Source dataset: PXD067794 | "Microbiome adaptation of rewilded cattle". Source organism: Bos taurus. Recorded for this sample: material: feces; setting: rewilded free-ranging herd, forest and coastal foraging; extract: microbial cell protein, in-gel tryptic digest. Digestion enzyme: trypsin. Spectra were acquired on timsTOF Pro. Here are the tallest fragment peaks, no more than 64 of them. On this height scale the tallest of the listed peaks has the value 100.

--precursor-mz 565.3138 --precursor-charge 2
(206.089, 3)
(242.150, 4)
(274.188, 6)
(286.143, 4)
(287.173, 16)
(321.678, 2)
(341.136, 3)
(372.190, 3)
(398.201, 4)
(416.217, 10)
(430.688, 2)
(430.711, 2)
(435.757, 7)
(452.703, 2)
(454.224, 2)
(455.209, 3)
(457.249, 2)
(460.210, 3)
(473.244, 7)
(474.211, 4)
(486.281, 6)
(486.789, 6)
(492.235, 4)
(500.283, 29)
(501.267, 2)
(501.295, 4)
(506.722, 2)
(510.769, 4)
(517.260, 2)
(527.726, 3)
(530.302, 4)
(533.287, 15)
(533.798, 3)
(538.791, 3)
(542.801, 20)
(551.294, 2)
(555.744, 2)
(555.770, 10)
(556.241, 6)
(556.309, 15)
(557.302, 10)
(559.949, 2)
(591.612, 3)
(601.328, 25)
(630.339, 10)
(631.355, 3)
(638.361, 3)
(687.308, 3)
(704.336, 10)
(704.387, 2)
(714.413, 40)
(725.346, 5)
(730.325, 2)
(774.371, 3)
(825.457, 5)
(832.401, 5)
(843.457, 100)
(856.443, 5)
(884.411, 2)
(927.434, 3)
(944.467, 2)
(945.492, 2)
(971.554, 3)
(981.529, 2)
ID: [Carbamidomethyl]-TKELTPEVR (prob. 0.70) or another sequence or form (prob. 0.30)
Precursor neutral mass: 1128.613 Da
Matched peaks:
(206.089, 3) <n/a>
(242.150, 4) <n/a>
(274.188, 6) <y2>
(286.143, 4) <n/a>
(287.173, 16) <b2>
(321.678, 2) <n/a>
(341.136, 3) <n/a>
(372.190, 3) <n/a>
(398.201, 4) <b3-H2O>
(416.217, 10) <b3>
(430.688, 2) <n/a>
(430.711, 2) <n/a>
(435.757, 7) <n/a>
(452.703, 2) <n/a>
(454.224, 2) <n/a>
(455.209, 3) <n/a>
(457.249, 2) <n/a>
(460.210, 3) <n/a>
(473.244, 7) <n/a>
(474.211, 4) <n/a>
(486.281, 6) <y8²⁺>
(486.789, 6) <n/a>
(492.235, 4) <n/a>
(500.283, 29) <y4>
(501.267, 2) <n/a>
(501.295, 4) <n/a>
(506.722, 2) <n/a>
(510.769, 4) <n/a>
(517.260, 2) <n/a>
(527.726, 3) <n/a>
(530.302, 4) <n/a>
(533.287, 15) <n/a>
(533.798, 3) <n/a>
(538.791, 3) <n/a>
(542.801, 20) <n/a>
(551.294, 2) <n/a>
(555.744, 2) <n/a>
(555.770, 10) <n/a>
(556.241, 6) <n/a>
(556.309, 15) <p-H2O²⁺>
(557.302, 10) <n/a>
(559.949, 2) <n/a>
(591.612, 3) <n/a>
(601.328, 25) <y5>
(630.339, 10) <b5>
(631.355, 3) <n/a>
(638.361, 3) <n/a>
(687.308, 3) <n/a>
(704.336, 10) <n/a>
(704.387, 2) <n/a>
(714.413, 40) <y6>
(725.346, 5) <n/a>
(730.325, 2) <n/a>
(774.371, 3) <n/a>
(825.457, 5) <y7-H2O>
(832.401, 5) <n/a>
(843.457, 100) <y7>
(856.443, 5) <b7>
(884.411, 2) <n/a>
(927.434, 3) <n/a>
(944.467, 2) <n/a>
(945.492, 2) <n/a>
(971.554, 3) <y8>
(981.529, 2) <n/a>